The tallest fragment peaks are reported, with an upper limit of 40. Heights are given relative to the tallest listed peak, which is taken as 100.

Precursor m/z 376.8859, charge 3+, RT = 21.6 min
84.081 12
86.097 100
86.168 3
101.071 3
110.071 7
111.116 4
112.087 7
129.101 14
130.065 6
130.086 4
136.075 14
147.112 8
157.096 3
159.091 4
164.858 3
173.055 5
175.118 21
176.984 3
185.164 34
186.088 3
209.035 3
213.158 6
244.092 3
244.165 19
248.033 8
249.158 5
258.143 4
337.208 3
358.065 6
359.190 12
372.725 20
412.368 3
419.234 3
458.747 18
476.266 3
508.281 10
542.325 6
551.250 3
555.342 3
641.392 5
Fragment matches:
86.10 L/I immonium
101.07 Q immonium
112.09 R-NH3 immonium
129.10 VG-CO internal
157.10 VG internal
173.06 GD internal
175.12 y1
185.16 a2
213.16 b2
244.09 GDA internal
337.21 y5++
372.73 y6++
458.75 y8++
508.28 y9++
Peptide: IVGDATQLRR
Posterior probability: 0.99
Calculated monoisotopic mass: 1127.6411 Da
Error: -4.6 ppm
Share of listed intensity explained: 62%
Backbone bonds with an ion: 5 of 9
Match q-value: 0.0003
From protein: Cyclophilin TM1367-like domain-containing protein (NITMOv2_1453, A0A0K2GAA9)
Location: 111-120
Taxon: Nitrospira moscoviensis
Residues whose order the peaks leave open: G3-D4, T6-R9

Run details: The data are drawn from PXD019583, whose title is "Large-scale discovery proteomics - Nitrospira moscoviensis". Source organism: Nitrospira moscoviensis. Conditions of this sample: run type: fraction series; strain: M-1; genome: NZ_CP011801.1; material: cells; medium: NOB mineral salts medium with nitrite; setting: membrane bioreactor, steady state; extract: soluble protein fraction, high pH reversed-phase fractionated; fraction: high pH fraction 5. Proteolytic enzyme: trypsin. Instrument = Q Exactive.